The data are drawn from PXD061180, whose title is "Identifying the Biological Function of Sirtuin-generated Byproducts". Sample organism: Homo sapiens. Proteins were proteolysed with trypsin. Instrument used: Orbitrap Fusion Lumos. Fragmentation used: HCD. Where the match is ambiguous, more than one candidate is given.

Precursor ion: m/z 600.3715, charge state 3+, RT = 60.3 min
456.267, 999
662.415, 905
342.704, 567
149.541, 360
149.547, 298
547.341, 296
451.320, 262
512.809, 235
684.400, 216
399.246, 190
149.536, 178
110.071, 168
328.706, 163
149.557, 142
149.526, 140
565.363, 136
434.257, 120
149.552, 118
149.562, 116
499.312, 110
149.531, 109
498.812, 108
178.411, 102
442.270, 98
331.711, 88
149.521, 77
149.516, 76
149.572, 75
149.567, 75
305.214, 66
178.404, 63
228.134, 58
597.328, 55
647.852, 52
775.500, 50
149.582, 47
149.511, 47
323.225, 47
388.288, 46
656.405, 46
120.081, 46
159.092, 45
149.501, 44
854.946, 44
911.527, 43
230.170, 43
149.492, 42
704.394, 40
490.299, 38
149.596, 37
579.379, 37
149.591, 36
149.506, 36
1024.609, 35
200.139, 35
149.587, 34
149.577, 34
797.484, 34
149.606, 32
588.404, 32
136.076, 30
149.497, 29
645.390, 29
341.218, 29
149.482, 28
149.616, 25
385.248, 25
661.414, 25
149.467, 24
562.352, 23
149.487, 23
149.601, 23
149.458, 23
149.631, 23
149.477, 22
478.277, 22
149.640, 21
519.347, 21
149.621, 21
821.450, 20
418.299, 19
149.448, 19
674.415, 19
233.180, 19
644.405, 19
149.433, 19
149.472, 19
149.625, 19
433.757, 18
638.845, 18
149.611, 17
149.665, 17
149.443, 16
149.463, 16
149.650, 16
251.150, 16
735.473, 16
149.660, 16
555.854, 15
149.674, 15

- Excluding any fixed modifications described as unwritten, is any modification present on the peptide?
  Reportable modification: yes; a TMTpro tag on the N-terminus and a TMTpro tag on K10.

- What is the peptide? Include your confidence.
  [TMTpro]-ELHINLIPNK[TMTpro]
Confidence: 99%

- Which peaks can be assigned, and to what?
  451.320 is y1, 565.363 is y2, 662.415 is y3, 331.711 is y3^2+, 775.500 is y4, 434.257 is b1, 547.341 is b2, 684.400 is b3, 342.704 is b3^2+, 797.484 is b4, 399.246 is b4^2+, 911.527 is b5, 456.267 is b5^2+, 1024.609 is b6, 512.809 is b6^2+, 644.405 is y3-H2O, 645.390 is y3-NH3, 519.347 is a2, 656.405 is a3, 200.139 is int(IN-CO), 228.134 is int(IN), 251.150 is int(LH), 341.218 is int(INL), 478.277 is int(LHIN), 110.071 is immonium H, 305.214 is cleaved tag

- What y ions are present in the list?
  y1, y2, y3 and y4.

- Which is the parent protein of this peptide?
  Heat shock protein HSP 90-alpha A2 (HSP90AA2P, Q14568), residues 75 to 84 (other genes whose proteins hold it: 1).

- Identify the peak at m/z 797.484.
  m/z 797.484 is assigned as b4, that is, the first 4 residues (ELHI), charge 1+.

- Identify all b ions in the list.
  b1, b2, b3, b4, b5 and b6.